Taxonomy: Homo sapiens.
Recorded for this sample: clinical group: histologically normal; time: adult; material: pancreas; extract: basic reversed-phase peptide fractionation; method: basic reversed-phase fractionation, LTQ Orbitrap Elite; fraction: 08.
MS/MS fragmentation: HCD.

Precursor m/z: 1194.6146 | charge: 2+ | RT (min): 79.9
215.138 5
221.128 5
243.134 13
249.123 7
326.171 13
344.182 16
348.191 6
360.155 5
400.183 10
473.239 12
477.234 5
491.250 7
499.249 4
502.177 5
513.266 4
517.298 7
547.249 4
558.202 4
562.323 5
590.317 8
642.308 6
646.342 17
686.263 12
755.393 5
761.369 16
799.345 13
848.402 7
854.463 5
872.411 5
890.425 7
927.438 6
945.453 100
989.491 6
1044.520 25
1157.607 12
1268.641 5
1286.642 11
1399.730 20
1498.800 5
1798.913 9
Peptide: LETFVGDQVLEIVPSN(+0.98)EEQIK (confident)
Mods: deamidation on N16
Chemical formula: C106H170N24O38
Matched intensity: 89%
Backbone bonds with an ion: 14 of 20
Neutral mass: 2387.215 Da
Assignments: 945.453 is y8; 1044.520 is y9; 1399.730 is y12; 646.342 is y5; 344.182 is b3; 761.369 is y6; 243.134 is b2; 326.171 is b3-18; 473.239 is b4-18; 1157.607 is y10; 686.263 is PSN(+0.98)EEQ internal; 1286.642 is y11; 400.183 is VGDQ internal; 1798.913 is y16; 590.317 is b5; 848.402 is y7; 249.123 is TF internal; 517.298 is y4; 890.425 is b8; 491.250 is b4; 989.491 is b9; 927.438 is y8-18; 348.191 is TFV internal; 872.411 is b8-18; 1268.641 is y11-18; 1498.800 is y13; 215.138 is a2; 477.234 is ETFV internal; 221.128 is TF-28 internal; 502.177 is N(+0.98)EEQ internal; 562.323 is a5; 558.202 is PSN(+0.98)EE internal